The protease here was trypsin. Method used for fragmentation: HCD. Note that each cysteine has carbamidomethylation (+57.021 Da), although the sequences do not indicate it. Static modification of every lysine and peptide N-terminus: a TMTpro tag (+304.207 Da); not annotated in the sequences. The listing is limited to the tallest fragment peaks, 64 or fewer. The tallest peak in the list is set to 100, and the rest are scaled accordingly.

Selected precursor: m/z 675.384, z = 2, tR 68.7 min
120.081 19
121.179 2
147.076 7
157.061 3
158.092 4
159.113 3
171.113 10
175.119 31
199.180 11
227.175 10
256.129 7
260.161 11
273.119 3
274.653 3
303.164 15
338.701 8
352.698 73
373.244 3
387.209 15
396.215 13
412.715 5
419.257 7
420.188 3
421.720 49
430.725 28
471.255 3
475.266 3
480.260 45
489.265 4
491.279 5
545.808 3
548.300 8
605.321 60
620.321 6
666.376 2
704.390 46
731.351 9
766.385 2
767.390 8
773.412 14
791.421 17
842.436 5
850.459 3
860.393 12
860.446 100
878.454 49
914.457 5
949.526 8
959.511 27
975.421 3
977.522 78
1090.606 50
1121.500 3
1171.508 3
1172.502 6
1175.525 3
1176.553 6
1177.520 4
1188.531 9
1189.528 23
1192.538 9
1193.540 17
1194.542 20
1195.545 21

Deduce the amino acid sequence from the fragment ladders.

The neutral mass of the precursor (m/z 675.384, 2+) is 1348.753 Da.

y-ion ladder, read starting at the C-terminus, from H2O plus a proton (19.018):
y? 147.076: +128.058 = tentatively Q, or A + G, order unknown
y? 260.161: +113.085 = L/I
y? 373.244: +113.083 = L/I
What is left from the last y ion to MH+: 976.52 = an unread stretch

From the N-terminus, the b series, with one proton (1.007) as its origin:
b1 419.257: +418.250 = N with the terminal +304.21
b2 548.300: +129.043 = E
b3 605.321: +57.021 = G
b4 704.390: +99.069 = V
b5 791.421: +87.031 = S
b6 878.454: +87.033 = S
b7 977.522: +99.068 = V
b8 1090.606: +113.084 = L/I
Step from the last b ion to MH+ less water: 241.14 = tentatively L/I + Q, order unknown

From these steps alone: NEGVSSVLL[128.058]. L stands for leucine or isoleucine, which have the same mass.

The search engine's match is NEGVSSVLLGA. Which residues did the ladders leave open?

128.058 Da is GA, whose residues add up to 128.059.
Its calculated mass is 1348.752 Da, and the precursor gives 1348.753.

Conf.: near certain
Fragment assignments:
147.076: y2
171.113: int. LG
199.180: int. LL-CO
227.175: int. LL
260.161: y3
373.244: y4
419.257: b1
548.300: b2
605.321: b3
666.376: precursor-H2O 2+
704.390: b4
773.412: b5-H2O
791.421: b5
850.459: a6
860.446: b6-H2O
878.454: b6
949.526: a7
959.511: b7-H2O
977.522: b7
1090.606: b8